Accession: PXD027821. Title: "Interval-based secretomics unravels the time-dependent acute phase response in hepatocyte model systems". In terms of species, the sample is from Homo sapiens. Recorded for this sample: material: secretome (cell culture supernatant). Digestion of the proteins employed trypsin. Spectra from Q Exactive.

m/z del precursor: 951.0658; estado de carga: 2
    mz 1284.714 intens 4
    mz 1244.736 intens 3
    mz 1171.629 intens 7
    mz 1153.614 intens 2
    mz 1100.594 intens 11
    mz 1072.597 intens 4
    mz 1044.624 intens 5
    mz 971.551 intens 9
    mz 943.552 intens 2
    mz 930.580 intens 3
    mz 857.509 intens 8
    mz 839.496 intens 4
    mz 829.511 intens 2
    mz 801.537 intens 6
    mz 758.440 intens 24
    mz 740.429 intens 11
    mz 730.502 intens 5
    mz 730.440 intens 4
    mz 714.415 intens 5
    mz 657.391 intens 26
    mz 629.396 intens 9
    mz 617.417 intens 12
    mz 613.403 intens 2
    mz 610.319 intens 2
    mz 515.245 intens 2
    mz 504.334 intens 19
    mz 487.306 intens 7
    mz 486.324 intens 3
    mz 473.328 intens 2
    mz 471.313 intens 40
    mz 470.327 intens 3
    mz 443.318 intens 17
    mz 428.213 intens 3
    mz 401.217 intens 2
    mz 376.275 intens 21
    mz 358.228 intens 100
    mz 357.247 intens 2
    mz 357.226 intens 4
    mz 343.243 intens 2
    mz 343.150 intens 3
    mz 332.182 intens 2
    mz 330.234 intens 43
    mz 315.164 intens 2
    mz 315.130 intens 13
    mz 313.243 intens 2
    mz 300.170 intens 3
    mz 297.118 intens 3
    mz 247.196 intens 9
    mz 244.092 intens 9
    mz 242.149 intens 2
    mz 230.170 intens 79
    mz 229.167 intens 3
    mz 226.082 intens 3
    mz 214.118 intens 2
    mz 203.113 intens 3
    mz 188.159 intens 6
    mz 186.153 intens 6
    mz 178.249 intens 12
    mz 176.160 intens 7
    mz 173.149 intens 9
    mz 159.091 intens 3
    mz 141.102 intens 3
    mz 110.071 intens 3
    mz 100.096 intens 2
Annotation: 159.091: Imm-W, 214.118: VN internal, 226.082: NE-H2O internal, 230.170: whole tag, 242.149: IQ internal, 244.092: NE internal, 297.118: NEA-H2O internal, 300.170: IW internal, 315.130: NEA internal, 315.164: TVN internal, 330.234: a1, 358.228: b1, 376.275: y1, 401.217: IWT internal, 428.213: NEAL internal, 443.318: a2, 471.313: b2, 486.324: y2-H2O, 487.306: y2-NH3, 504.334: y2, 617.417: y3, 629.396: a3, 657.391: b3, 730.440: a4, 730.502: y4, 740.429: b4-H2O, 758.440: b4, 801.537: y5, 829.511: a5, 839.496: b5-H2O, 857.509: b5, 930.580: y6, 943.552: a6, 971.551: b6, 1044.624: y7, 1072.597: a7, 1100.594: b7, 1153.614: b8-H2O, 1171.629: b8, 1244.736: y9, 1284.714: b9
Best match: (+229.16)-QIWTVNEALIQK(+229.16) (99%)
Calculated monoisotopic mass: 1900.1188 Da
Precursor mass error: -0.9 ppm
Protein's organism: Homo sapiens
Precursor neutral mass: 1900.117 Da